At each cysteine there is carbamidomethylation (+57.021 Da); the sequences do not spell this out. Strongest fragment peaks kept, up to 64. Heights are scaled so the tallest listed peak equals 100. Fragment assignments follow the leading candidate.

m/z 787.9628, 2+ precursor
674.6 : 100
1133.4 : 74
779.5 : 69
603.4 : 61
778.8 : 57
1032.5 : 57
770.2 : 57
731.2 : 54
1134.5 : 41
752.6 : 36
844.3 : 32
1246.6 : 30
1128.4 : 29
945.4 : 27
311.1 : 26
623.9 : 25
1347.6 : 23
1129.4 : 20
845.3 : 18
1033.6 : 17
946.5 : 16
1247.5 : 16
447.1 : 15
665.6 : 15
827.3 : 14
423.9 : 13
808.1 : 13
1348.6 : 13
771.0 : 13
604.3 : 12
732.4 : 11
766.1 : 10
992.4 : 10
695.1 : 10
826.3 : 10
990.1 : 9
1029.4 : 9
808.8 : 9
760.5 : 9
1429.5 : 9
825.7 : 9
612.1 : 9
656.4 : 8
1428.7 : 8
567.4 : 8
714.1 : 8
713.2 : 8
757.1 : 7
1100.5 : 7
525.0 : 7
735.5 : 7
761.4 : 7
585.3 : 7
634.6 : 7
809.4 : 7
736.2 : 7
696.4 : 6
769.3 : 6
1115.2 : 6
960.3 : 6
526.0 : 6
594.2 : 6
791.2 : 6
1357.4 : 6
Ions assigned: y5 447.1 | y7 603.4 | y9 844.3 | y10 945.4 | y11 1032.5 | y12 1133.4 | y12 2+ 567.4 | y13 1246.6 | y13 2+ 623.9 | y14 1347.6 | y14 2+ 674.6 | b10 1029.4 | b11 1128.4 | b15 1428.7 | b3-H2O 311.1 | b4-H2O 423.9 | b5-H2O 525.0 | b6-H2O 612.1 | b7-NH3 714.1 | a11 1100.5 | y8 or b7 731.2 | b8-H2O or y9-H2O 826.3 | b8-NH3 or y9-NH3 827.3 | parent-H2O 2+ 778.8 | y7 M+1 604.3 | y9 M+1 845.3 | y10 M+1 946.5 | y11 M+1 1033.6 | b11 M+1 1129.4 | y12 M+1 1134.5 | y13 M+1 1247.5 | y14 M+1 1348.6 | b15 M+1 1429.5
Candidate sequences: {"NLTLTSTLKGVGTAAK": 0.99}
Formula: C68H123N19O23
Share of listed intensity explained: 69%
Bonds covered: 10 of 15
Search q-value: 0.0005
Organism: Trichococcus patagoniensis
Precursor neutral mass: 1573.911 Da

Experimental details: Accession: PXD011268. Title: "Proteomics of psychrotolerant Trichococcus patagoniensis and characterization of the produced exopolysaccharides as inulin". The sample was taken from Trichococcus patagoniensis. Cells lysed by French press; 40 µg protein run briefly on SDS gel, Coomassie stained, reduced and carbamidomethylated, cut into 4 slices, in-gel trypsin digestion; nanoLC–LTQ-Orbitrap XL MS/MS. The sample: strain: DSM 18806T; material: cells; treatment: growth at 30 °C; extract: French press lysate, in-gel tryptic digest; fraction: gel slice b. Cleaved with trypsin. Fragmentation mode: CID. Expect fragment mass errors of up to 0.5 m/z.